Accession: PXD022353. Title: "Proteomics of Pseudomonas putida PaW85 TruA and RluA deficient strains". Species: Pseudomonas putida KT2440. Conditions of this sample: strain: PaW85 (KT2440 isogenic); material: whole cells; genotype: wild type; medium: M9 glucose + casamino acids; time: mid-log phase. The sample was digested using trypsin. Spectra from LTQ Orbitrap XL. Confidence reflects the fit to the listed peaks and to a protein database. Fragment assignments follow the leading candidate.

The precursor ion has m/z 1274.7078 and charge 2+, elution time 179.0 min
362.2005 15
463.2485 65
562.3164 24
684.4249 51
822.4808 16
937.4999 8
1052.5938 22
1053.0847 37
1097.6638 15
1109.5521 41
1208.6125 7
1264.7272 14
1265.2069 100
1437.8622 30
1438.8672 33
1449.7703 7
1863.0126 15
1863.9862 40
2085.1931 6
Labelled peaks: 362.20 [y3 +NTK], 463.25 [y4 +T], 562.32 [y5 +V], 822.48 [y7 +LF], 937.50 [y8 +D], 1109.55 [y10 +GD], 1208.61 [y11 +V], 1449.77 [y13 +QL], 684.42 [b6]
Rank 1: ILTDKIGEKTQLVGDDLFVTNTK
Confidence: probable
Other contenders: none in contention
Elemental formula: C113H190N28O38
Calculated mass: 2547.3796 Da
Error: +8.4 ppm
Bond coverage: 9 of 22
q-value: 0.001
From protein: Enolase (eno, A0A2Z4RQ81)
Residues: 302-324
Precursor neutral mass: 2547.401 Da
Order not shown by the fragments: I1-I6, G7-T10, Q11-L12, G14-D15, L17-F18, N21-K23